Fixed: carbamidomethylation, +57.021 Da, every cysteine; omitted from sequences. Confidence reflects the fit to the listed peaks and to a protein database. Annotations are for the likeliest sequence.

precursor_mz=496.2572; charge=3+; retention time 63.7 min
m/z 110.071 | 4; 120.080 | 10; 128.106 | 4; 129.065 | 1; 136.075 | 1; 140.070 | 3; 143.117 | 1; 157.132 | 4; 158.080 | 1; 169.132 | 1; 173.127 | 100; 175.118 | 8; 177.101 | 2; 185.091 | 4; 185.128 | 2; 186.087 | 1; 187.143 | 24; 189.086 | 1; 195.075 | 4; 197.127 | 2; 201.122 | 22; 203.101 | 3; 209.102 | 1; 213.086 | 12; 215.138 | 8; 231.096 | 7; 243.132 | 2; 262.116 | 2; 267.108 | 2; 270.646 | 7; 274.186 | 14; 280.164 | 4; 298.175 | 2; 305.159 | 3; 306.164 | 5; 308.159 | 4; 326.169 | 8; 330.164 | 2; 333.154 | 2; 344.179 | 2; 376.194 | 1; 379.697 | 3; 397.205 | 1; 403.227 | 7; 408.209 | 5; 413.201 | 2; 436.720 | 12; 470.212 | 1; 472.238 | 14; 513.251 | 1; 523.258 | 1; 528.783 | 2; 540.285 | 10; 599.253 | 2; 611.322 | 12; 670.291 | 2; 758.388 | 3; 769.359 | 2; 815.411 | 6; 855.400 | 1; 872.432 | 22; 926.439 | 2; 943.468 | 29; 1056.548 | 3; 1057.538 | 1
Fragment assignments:
y1 +R 175.12
y2 +V 274.19
y3 +E 403.23
y4 +H 540.29
y4++ 270.65
y5 +A 611.32
y5++ 306.16
y6 +F 758.39
y6++ 379.70
y7 +G 815.41
y7++ 408.21
y8 +G 872.43
y8++ 436.72
y9 +A 943.47
y9++ 472.24
y10 +I 1056.55
y10++ 528.78
b2 +SL 201.12
b3 +E 330.16
y4-NH3 523.26
y8-NH3 855.40
y9-NH3 926.44
b4-H2O 413.20
a2 173.13
internal-AG 129.07
internal-IA-CO 157.13
internal-IA 185.13
internal-AGG 186.09
internal-TI-CO 187.14
internal-TI-H2O 197.13
internal-ET-CO 203.10
internal-AH 209.10
internal-ET-H2O 213.09
internal-TI 215.14
internal-ET 231.10
internal-LE 243.13
internal-GGF 262.12
internal-HE 267.11
internal-LET-H2O 326.17
internal-AGGF 333.15
internal-LET 344.18
H immonium 110.07
F immonium 120.08
Assignment: SLETIAGGFAHEVR 99%
PTMs: none
Chemical formula: C65H103N19O21
Theoretical neutral mass: 1485.7576 Da
Mass error: -5.3 ppm
Share of listed intensity explained: 89%
Protein match: histidine kinase (NITMOv2_1387, A0A0K2GAB1)
Location: 485-498
Species: Nitrospira moscoviensis

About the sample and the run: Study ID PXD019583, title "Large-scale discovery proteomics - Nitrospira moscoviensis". The sample under study is from Nitrospira moscoviensis. Peptides were produced with trypsin as the protease. Mass spectrometer: Q Exactive.